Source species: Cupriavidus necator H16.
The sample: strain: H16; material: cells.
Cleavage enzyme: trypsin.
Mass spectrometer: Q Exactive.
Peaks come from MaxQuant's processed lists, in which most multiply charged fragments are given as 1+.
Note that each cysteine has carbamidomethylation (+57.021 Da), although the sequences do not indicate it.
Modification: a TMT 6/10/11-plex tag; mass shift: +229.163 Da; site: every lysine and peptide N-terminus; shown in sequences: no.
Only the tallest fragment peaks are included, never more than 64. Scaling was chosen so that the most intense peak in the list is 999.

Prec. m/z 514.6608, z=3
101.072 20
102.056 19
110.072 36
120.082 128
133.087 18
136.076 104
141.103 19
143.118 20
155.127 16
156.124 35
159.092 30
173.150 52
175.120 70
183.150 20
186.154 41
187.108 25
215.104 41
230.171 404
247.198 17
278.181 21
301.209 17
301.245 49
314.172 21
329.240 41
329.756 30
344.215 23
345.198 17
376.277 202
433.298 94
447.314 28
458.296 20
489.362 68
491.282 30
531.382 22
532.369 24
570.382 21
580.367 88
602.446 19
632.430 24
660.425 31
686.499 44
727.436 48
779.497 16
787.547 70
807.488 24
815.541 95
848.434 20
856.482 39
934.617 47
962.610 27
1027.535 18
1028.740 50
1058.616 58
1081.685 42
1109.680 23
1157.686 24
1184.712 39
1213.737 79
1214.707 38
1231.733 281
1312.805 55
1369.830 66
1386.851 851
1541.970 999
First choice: VKEFFGK
Match confidence: confident, 99%
Theoretical neutral mass: 1540.9586 Da
Mass error: +1.3 ppm
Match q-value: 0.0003
Protein match: Chaperone protein DnaK (dnaK, Q0K757)
Protein positions: 354-360
Protein's organism: Cupriavidus necator
Cleavage: one end was not made by the enzyme
Assigned peaks:
102.056 → imm E
120.082 → imm F
230.171 → whole tag
301.245 → a1+
329.240 → b1+
376.277 → y1+
433.298 → y2+
580.367 → y3+
686.499 → b2+
727.436 → y4+
787.547 → a3+
815.541 → b3+
856.482 → y5+
934.617 → a4+
962.610 → b4+
1081.685 → a5+
1109.680 → b5+
1213.737 → y6+
1541.970 → precursor+